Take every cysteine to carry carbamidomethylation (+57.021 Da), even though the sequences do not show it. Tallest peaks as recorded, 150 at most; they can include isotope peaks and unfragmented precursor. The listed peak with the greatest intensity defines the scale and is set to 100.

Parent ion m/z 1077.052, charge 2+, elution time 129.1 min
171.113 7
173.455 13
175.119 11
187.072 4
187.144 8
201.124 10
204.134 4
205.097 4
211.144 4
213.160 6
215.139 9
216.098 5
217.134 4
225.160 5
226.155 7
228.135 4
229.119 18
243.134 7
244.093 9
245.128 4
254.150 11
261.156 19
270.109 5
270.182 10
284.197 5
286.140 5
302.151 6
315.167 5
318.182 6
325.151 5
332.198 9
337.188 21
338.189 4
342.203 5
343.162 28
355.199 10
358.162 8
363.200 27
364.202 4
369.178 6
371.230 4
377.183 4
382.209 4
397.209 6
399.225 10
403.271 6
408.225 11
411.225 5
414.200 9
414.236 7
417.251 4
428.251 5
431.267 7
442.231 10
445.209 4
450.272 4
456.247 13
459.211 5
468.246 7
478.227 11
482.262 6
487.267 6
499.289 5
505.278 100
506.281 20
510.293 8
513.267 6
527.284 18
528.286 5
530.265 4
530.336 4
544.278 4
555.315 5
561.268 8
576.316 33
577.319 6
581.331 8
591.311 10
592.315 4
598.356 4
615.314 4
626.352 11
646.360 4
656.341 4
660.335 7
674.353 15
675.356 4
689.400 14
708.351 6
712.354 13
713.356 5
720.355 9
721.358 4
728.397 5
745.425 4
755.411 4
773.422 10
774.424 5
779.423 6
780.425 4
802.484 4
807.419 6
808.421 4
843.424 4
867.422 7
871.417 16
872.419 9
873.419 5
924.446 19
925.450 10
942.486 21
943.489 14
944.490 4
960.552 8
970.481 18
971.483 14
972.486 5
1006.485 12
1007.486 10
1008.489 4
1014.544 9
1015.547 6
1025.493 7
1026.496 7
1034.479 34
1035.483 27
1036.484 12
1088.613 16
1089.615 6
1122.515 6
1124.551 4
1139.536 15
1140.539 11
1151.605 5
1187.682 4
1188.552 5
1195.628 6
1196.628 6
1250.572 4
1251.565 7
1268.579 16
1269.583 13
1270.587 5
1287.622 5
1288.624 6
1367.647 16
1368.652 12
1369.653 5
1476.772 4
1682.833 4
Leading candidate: GLVEMFDSSVGAGTILAPFGGK
Est. probability: 99%
Modifications: none | Formula: C97H153N23O30S | Theoretical neutral mass: 2152.0874 Da | Cleavages seen: 17 of 21 | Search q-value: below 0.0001 | Source protein: Phosphoribosylformylglycinamidine synthase (purL, D5RA32) | Residues: 659-680 | Neutral mass: 2152.089 Da | Stretches of unproven order: G1-L2, D7-S9, G21-K22
Marked peaks:
| m/z | ion |
|---|---|
| 171.113 | b(2) |
| 204.134 | y(2) |
| 228.135 | internal VGA |
| 261.156 | y(3) |
| 270.182 | b(3) |
| 302.151 | internal PFG |
| 315.167 | internal SVGA |
| 342.203 | internal LVE |
| 371.230 | a(4) |
| 399.225 | b(4) |
| 408.225 | y(4) |
| 505.278 | y(5) |
| 506.281 | y(5) 13C |
| 530.265 | b(5) |
| 576.316 | y(6) |
| 577.319 | y(6) 13C |
| 689.400 | y(7) |
| 802.484 | y(8) |
| 960.552 | y(10) |
| 1088.613 | y(12) |
| 1089.615 | y(12) 13C |
| 1122.515 | b(11) |
| 1187.682 | y(13) |
| 1250.572 | b(13) |
| 1476.772 | y(16) |
Another precursor seems to contribute: RM[Oxidation]YLAGYYPGVTIEDIVENTGFEIDTSR, 3+, precursor 1075.85. Ions: y(1) 175.119, y(3) 363.200, y(4) 478.227, y(5) 591.311, b(6) 708.351, y(6) 720.355, y(7) 867.422, b(7) 871.417, y(8) 924.446, y(9) 1025.493, b(8) 1034.479, y(10) 1139.536, b(10) 1188.552, y(11) 1268.579, b(11) 1287.622, y(12) 1367.647

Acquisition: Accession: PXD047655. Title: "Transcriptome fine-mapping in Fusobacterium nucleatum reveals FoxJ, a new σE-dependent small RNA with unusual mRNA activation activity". Species of origin: Fusobacterium nucleatum subsp. nucleatum ATCC 23726. enzyme=trypsin. MS/MS on Orbitrap Fusion, fragmentation by HCD.